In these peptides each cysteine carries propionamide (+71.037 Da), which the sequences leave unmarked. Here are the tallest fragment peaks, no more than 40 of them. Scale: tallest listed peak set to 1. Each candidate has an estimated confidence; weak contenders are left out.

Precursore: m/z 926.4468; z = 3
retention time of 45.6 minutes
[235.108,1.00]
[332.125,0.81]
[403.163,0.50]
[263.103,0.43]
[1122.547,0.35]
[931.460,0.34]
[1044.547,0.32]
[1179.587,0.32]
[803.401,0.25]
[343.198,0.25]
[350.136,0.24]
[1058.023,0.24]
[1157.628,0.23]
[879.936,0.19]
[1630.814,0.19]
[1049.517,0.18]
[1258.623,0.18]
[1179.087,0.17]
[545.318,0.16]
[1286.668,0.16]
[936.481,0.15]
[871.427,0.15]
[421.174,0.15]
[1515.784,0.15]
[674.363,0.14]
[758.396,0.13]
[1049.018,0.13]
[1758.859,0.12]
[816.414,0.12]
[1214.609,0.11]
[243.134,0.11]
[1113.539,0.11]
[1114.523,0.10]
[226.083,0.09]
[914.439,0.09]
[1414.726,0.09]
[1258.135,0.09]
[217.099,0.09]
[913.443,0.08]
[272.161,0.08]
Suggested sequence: DFSALES(+27.99)QLQDTQELLQEENRQK (confidence 90%)
Modified residues: formylation on S7
Elemental formula: C116H185N33O46
Monoisotopic mass: 2776.3151 Da
Precursor mass error: +1.2 ppm
Explained intensity: 91%
Bonds covered: 17 of 22
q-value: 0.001
From protein: Myosin-9 (MYH9, P35579)
Location: 1302-1324
Taxon: Homo sapiens
Assignments:
[235.108,1.00] (a2)
[332.125,0.81] (b3-H2O)
[403.163,0.50] (b4-H2O)
[263.103,0.43] (b2)
[1122.547,0.35] (y18++)
[931.460,0.34] (y7)
[1044.547,0.32] (y8)
[1179.587,0.32] (y19++ M+1)
[803.401,0.25] (y6)
[343.198,0.25] (unassigned)
[350.136,0.24] (b3)
[1058.023,0.24] (y17++)
[1157.628,0.23] (y9)
[879.936,0.19] (y14++)
[1630.814,0.19] (y13)
[1049.517,0.18] (y17-NH3++)
[1258.623,0.18] (unassigned)
[1179.087,0.17] (y19++)
[545.318,0.16] (y4)
[1286.668,0.16] (y10)
[936.481,0.15] (y15++)
[871.427,0.15] (y14-NH3++)
[421.174,0.15] (b4)
[1515.784,0.15] (y12)
[674.363,0.14] (y5)
[758.396,0.13] (y12++)
[1049.018,0.13] (y17-H2O++)
[1758.859,0.12] (y14)
[816.414,0.12] (unassigned)
[1214.609,0.11] (y20++)
[243.134,0.11] (internal-LE)
[1113.539,0.11] (y18-H2O++)
[1114.523,0.10] (unassigned)
[226.083,0.09] (unassigned)
[914.439,0.09] (y7-NH3)
[1414.726,0.09] (y11)
[1258.135,0.09] (y21++)
[217.099,0.09] (unassigned)
[913.443,0.08] (y7-H2O)
[272.161,0.08] (internal-SAL)

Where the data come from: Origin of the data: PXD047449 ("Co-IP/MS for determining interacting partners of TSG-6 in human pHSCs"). Species sampled: Homo sapiens. Sample details: material: primary hepatic stellate cells; treatment: recombinant His-tagged TSG-6; time: 2 h; extract: anti-His tag co-immunoprecipitation. The digest was prepared with trypsin. Fragment spectra were generated by HCD and measured on Orbitrap Fusion.